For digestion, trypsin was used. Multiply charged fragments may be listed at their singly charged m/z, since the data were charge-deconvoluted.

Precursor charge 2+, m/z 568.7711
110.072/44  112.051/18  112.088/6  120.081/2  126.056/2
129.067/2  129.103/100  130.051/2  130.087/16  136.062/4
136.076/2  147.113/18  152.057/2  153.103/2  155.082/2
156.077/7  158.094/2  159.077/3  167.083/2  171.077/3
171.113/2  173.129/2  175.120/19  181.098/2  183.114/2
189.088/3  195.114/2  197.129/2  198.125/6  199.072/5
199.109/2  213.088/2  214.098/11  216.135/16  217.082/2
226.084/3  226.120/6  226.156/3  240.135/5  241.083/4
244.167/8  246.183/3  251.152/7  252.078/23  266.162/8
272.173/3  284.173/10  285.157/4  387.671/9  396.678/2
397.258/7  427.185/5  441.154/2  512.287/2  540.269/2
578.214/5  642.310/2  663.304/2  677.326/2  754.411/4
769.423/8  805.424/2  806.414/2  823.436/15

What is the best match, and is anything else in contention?
#1 SKS[Phospho]EIDLHK (probable, 90%)
#2 S[Phospho]KSEIDLHK (outside chance, 5%)

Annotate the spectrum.
147.113 = y(1), 284.173 = y(2), 397.258 = y(3), 512.287 = y(4), 754.411 = y(6), 216.135 = b(2), 129.103 = y(1)-H2O, 130.087 = y(1)-NH3, 266.162 = y(2)-H2O, 823.436 = y(7)-H3PO4, 198.125 = b(2)-H2O, 199.109 = b(2)-NH3, 285.157 = b(3)-H3PO4, 642.310 = b(6)-H3PO4, 110.072 = imm. H

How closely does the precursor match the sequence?
theoretical_mz=568.7710; error=+0.2 ppm.

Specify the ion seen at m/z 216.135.
That's b(2) at m/z 216.135, in other words the first 2 residues (SK), charge 1+.

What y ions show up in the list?
y1, y2, y3, y4 and y6.